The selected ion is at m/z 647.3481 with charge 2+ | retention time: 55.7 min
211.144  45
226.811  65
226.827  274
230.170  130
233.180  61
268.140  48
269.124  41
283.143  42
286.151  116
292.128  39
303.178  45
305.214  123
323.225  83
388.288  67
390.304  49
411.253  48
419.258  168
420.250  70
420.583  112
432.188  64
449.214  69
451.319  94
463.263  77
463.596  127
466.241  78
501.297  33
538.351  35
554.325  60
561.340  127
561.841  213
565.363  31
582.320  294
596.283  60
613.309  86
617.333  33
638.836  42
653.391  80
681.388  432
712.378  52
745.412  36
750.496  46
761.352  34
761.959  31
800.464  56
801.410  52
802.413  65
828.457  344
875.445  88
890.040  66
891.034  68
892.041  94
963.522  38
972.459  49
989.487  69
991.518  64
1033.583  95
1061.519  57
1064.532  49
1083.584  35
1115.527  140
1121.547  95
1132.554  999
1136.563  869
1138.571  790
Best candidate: (tmtpro)-NYVFYQR [99%]
Mods: a TMTpro tag on the N-terminus
Chemical formula: C55[13C]7H89N13[15N]2O15
Monoisotopic mass: 1292.6838 Da
Error: -1.7 ppm
Intensity explained: 29%
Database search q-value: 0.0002
From protein: Soluble lytic murein transglycosylase (Bd1285, Q6MNH0)
Residues: 722-728
Order not fixed by the main ion series: Q6-R7
Fragment assignments:
211.144  45 <?>
226.811  65 <?>
226.827  274 <?>
230.170  130 <?>
233.180  61 <?>
268.140  48 <?>
269.124  41 <?>
283.143  42 <?>
286.151  116 <y2-NH3>
292.128  39 <?>
303.178  45 <y2>
305.214  123 <tag ion>
323.225  83 <?>
388.288  67 <?>
390.304  49 <?>
411.253  48 <?>
419.258  168 <b1>
420.250  70 <?>
420.583  112 <?>
432.188  64 <?>
449.214  69 <y3-NH3>
451.319  94 <?>
463.263  77 <?>
463.596  127 <?>
466.241  78 <y3>
501.297  33 <?>
538.351  35 <?>
554.325  60 <a2>
561.340  127 <?>
561.841  213 <?>
565.363  31 <?>
582.320  294 <b2>
596.283  60 <y4-NH3>
613.309  86 <y4>
617.333  33 <?>
638.836  42 <p-NH3++>
653.391  80 <a3>
681.388  432 <b3>
712.378  52 <y5>
745.412  36 <?>
750.496  46 <?>
761.352  34 <?>
761.959  31 <?>
800.464  56 <a4>
801.410  52 <?>
802.413  65 <?>
828.457  344 <b4>
875.445  88 <y6>
890.040  66 <?>
891.034  68 <?>
892.041  94 <?>
963.522  38 <a5>
972.459  49 <?>
989.487  69 <?>
991.518  64 <b5>
1033.583  95 <?>
1061.519  57 <?>
1064.532  49 <?>
1083.584  35 <?>
1115.527  140 <?>
1121.547  95 <?>
1132.554  999 <?>
1136.563  869 <?>
1138.571  790 <?>

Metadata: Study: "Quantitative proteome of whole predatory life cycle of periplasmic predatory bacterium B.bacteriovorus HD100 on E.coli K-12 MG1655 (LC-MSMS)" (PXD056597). Species: Bdellovibrio bacteriovorus HD100. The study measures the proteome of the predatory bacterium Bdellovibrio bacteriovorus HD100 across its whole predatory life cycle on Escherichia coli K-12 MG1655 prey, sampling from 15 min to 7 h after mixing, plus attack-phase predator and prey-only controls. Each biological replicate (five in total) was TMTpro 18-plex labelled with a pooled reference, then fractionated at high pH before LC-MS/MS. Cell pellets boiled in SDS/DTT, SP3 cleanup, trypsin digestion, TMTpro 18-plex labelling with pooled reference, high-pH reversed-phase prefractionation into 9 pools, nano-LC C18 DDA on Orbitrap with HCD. Experimental condition: strain: HD100 and K-12 MG1655; material: cell pellet; genotype: wild type; medium: Ca/HEPES buffer. Proteins were proteolysed with trypsin. The instrument used was Orbitrap Fusion Lumos.